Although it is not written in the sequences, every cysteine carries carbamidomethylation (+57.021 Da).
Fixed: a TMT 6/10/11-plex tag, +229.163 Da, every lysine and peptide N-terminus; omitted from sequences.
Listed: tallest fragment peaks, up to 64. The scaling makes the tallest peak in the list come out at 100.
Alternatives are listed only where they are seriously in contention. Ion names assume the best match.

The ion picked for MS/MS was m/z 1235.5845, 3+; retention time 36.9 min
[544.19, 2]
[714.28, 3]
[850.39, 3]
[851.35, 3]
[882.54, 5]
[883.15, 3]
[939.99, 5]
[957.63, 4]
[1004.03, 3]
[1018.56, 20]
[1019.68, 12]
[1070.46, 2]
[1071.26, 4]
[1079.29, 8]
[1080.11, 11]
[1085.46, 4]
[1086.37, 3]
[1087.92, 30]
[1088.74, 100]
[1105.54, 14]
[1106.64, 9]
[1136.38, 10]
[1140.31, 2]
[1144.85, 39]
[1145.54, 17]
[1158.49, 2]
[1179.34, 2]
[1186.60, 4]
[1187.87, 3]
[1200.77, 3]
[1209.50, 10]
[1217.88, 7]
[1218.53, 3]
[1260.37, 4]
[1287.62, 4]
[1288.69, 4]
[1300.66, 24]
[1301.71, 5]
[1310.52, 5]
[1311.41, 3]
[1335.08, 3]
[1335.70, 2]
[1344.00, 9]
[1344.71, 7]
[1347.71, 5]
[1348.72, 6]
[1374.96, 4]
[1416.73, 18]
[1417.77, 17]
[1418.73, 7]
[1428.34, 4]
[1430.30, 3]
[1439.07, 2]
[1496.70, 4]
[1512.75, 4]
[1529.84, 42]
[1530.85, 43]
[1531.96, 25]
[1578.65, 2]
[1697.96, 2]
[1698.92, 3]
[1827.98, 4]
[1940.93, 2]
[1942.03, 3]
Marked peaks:
850.39 y5+
882.54 y14++
939.99 y15++
957.63 b7+
1018.56 y7+
1019.68 y7+ M+1
1085.46 b8+
1086.37 b8+ M+1
1088.74 y18++
1105.54 y8+
1106.64 y8+ M+1
1136.38 y19-H2O++ or y19-NH3++
1144.85 y19++
1186.60 b9+
1209.50 y20++
1260.37 y21++
1287.62 b10+
1300.66 b22++
1344.00 b23++
1347.71 y10+
1374.96 y23++
1416.73 b11+
1417.77 b11+ M+1
1428.34 b25++
1512.75 b12-NH3+
1529.84 b12+
1530.85 b12+ M+1
1697.96 b14+
1698.92 b14+ M+1
1942.03 b16+
Best match: QADVADQQTTELPAEN[Deamidated]GETENQSPASEEEK
Confidence: uncertain
Other possibilities: QADVADQQTTELPAENGETEN[Deamidated]QSPASEEEK (outside chance); QADVADQQTTELPAENGETENQ[Deamidated]SPASEEEK (outside chance)

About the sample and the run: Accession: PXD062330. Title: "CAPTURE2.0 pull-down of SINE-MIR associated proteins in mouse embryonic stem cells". Sample species: Mus musculus. CAPTURE2.0 biotin pull-down eluates digested on S-Trap micro columns, TMTsixplex labelled and pooled; nanoLC on ACQUITY BEH C18 column coupled to Orbitrap Eclipse Tribrid, LC-MS/MS. Recorded for this sample: strain: embryonic stem cells; material: cells; extract: CAPTURE2.0 biotin pull-down (biotinylated dCas9 with MIR-targeting sgRNAs). Peptides were produced with trypsin as the protease. Run on Orbitrap Eclipse, fragmented with CID. Expect fragment mass errors of up to 0.5 m/z.